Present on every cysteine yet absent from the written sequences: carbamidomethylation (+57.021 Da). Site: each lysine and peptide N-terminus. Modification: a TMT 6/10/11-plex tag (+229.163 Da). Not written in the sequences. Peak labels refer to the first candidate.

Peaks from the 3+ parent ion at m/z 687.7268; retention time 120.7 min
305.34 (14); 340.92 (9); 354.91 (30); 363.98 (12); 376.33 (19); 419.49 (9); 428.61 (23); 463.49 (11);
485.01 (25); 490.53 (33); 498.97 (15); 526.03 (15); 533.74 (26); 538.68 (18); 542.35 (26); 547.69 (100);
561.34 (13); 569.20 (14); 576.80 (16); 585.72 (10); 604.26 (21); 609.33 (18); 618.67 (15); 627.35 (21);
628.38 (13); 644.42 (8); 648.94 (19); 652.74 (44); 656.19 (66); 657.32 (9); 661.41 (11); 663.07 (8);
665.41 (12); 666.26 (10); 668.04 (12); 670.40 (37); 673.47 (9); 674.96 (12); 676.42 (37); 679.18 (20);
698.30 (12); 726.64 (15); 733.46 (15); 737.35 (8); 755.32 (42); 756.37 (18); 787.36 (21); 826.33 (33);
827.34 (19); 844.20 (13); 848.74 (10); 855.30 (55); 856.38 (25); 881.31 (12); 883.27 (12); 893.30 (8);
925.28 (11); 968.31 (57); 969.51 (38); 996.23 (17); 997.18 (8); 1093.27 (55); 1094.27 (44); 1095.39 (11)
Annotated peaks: 463.49 (y9^2) | 498.97 (y10^2) | 526.03 (b3) | 547.69 (y11^2) | 561.34 (y5) | 609.33 (b10-18^2 or b4-18) | 627.35 (b4) | 698.30 (y6) | 755.32 (y7) | 756.37 (y7 13C) | 826.33 (y8) | 827.34 (y8 13C) | 855.30 (b6) | 856.38 (b6 13C) | 925.28 (y9) | 968.31 (b7) | 969.51 (b7 13C) | 996.23 (y10) | 997.18 (y10 13C) | 1093.27 (y11) | 1094.27 (y11 13C)
Proposed sequence: APQTVELPAVAGHTLTAR (almost certain, 99%)
Modified residues: only the fixed ones
Calculated monoisotopic mass: 2060.1581 Da
Precursor mass error: +0.2 ppm
Bond coverage: 10 of 17
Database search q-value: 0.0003
Source protein: Multiple epidermal growth factor-like domains protein 8 (MEGF8, Q7Z7M0)
Location: 1611-1628
Species: Homo sapiens

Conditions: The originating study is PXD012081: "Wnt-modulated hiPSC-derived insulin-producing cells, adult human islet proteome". Taxonomy: Homo sapiens. Protein digestion was performed with trypsin. The instrument in this experiment was Orbitrap Fusion; ions were fragmented by CID. The fragment scans are low resolution (about ±0.5 m/z).